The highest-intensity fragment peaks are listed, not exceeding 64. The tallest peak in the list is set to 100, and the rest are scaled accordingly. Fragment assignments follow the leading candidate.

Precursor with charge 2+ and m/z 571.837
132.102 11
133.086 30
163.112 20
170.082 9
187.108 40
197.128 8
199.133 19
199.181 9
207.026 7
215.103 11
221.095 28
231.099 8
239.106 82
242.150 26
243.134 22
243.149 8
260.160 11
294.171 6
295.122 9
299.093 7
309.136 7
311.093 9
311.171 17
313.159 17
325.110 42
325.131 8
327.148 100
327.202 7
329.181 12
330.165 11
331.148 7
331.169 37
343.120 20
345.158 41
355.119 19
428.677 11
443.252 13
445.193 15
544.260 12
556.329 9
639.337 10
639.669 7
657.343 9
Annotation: 132.102 -> y1 +L; 260.160 -> y2 +Q; 215.103 -> b2 +DV; 445.193 -> b4 +TE; 544.260 -> b5 +V; 657.343 -> b6 +L; 242.150 -> y2-H2O; 243.134 -> y2-NH3; 639.337 -> b6-H2O; 187.108 -> a2
Ranked matches:
  DVTEVLILQL	very high, 99%
Modified residues: none
Chemical formula: C52H91N11O17
Theoretical neutral mass: 1141.6594 Da
From protein: Nucleolysin TIAR (TIAL1, Q01085)
Protein positions: 19-28
Protein's organism: Homo sapiens
Neutral mass: 1141.659 Da
Order taken from the database: D1-V2, T3-E4

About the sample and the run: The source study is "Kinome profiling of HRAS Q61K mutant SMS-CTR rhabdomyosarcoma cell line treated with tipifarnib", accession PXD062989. Sample organism: Homo sapiens. Recorded for this sample: strain: SMS-CTR; material: rhabdomyosarcoma cell line; genotype: HRAS Q61K mutant; extract: multiplexed kinase inhibitor bead enrichment. Protein cleavage by trypsin. Tandem mass spectra were obtained on Q Exactive HF by means of HCD fragmentation.